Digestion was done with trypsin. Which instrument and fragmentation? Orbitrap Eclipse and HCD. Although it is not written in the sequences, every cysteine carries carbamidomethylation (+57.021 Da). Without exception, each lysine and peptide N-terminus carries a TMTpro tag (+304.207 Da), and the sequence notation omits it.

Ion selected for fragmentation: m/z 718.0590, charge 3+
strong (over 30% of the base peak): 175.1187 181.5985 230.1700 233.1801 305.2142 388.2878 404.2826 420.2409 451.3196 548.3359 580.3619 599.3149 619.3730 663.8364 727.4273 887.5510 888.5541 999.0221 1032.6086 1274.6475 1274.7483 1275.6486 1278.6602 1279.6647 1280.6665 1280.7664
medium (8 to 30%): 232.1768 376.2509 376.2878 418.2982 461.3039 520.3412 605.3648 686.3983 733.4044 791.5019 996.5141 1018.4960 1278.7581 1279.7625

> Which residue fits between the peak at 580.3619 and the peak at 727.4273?
A residue mass of 147.0684, that of phenylalanine (F), matches the observed gap of 147.0654.

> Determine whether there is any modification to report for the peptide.
Nope.

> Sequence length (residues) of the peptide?
The peptide is 10 residues long.

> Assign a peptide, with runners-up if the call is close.
DKDDDEVFEK (99%)

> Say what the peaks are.
305.2142 = tag ion, 420.2409 = b1, 451.3196 = y1, 580.3619 = y2, 599.3149 = b5^2+, 663.8364 = b6^2+, 727.4273 = y3

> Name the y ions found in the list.
y1, y2 and y3.